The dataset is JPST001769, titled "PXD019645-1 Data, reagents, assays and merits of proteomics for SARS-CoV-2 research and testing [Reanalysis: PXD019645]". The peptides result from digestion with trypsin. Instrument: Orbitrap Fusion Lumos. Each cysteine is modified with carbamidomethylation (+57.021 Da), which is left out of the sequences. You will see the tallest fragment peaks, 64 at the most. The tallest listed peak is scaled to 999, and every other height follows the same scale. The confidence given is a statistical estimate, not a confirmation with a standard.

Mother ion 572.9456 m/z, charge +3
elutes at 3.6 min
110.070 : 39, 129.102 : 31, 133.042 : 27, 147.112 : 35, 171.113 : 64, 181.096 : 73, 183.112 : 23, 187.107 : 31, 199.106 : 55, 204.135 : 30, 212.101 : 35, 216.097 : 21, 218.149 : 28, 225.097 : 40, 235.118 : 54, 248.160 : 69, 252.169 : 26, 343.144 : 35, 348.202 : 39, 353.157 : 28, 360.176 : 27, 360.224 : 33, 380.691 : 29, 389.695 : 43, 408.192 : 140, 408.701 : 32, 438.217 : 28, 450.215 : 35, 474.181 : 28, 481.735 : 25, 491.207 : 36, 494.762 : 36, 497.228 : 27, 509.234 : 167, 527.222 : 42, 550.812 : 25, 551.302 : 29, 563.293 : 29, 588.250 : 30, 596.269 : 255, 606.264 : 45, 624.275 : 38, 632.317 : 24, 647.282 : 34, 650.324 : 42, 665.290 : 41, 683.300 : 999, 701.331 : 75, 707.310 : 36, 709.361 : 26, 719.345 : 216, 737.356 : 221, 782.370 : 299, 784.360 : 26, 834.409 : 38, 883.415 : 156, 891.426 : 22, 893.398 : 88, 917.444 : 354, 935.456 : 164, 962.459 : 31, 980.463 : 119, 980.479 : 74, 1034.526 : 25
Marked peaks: 147.112 is y1 | 248.160 is y2 | 408.192 is y3 | 509.234 is y4 | 596.269 is y5 | 683.300 is y6 | 782.370 is y7 | 883.415 is y8 | 980.479 is y9 | 348.202 is b3 | 563.293 is b5 | 650.324 is b6 | 737.356 is b7 | 834.409 is b8 | 935.456 is b9 | 1034.526 is b10 | 129.102 is y1-18 | 665.290 is y6-18 | 962.459 is y9-18 | 481.735 is y9-18^2 | 632.317 is b6-18 | 719.345 is b7-18 | 360.176 is b7-18^2 | 408.701 is b8-18^2 | 917.444 is b9-18 | 709.361 is a7 | 171.113 is internal PT-28 | 181.096 is internal PT-18 | 187.107 is internal VS | 199.106 is internal PT | 216.097 is internal SQ | 225.097 is internal HS | 235.118 is internal PH | 353.157 is internal HSQ | 624.275 is internal PHSQSS | 110.070 is imm(H) | 133.042 is imm(C(cam))
Candidate: LPHSQSSPTVSSTCTK - 99%
PTMs: only the fixed ones; Formula: C70H117N21O27S; Error: +0.1 ppm; Explained intensity: 79%; Bonds covered: 12 of 15; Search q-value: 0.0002; Measured neutral mass: 1715.815 Da; Residues the ladder does not order: L1-H3, S4-Q5